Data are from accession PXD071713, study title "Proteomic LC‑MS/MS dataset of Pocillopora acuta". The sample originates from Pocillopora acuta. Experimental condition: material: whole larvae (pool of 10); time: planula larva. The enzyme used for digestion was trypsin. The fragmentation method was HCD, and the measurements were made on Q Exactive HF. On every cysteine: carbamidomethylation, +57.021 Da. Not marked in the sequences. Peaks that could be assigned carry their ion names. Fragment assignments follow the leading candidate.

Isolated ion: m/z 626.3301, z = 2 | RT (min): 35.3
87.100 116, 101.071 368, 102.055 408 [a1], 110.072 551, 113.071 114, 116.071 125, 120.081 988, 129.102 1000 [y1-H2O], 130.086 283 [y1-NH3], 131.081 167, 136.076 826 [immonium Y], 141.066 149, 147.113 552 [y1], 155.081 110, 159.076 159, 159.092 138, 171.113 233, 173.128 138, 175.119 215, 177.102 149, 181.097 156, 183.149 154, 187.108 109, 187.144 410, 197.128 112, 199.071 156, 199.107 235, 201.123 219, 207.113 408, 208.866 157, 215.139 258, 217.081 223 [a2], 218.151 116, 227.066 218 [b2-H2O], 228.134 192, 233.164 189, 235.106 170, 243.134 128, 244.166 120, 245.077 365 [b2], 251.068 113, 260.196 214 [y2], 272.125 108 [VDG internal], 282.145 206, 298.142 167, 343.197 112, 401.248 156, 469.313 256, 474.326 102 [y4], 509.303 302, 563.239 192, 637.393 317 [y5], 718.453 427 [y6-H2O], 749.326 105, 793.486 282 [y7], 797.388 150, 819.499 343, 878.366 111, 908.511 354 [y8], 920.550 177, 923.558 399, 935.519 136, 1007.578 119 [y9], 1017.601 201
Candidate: EDVDGVYTLLK (confident)
Chemical formula: C56H90N12O20
Theoretical neutral mass: 1250.6394 Da
Precursor mass error: +5.0 ppm
Intensity explained: 36%
Bonds covered: 7 of 10
Source protein: K Homology domain-containing protein (PMEA_00017153, A0AAU9VSH4)
Location: 572-582
Order not fixed by the main ion series: E1-D2, G5-V6, T8-L9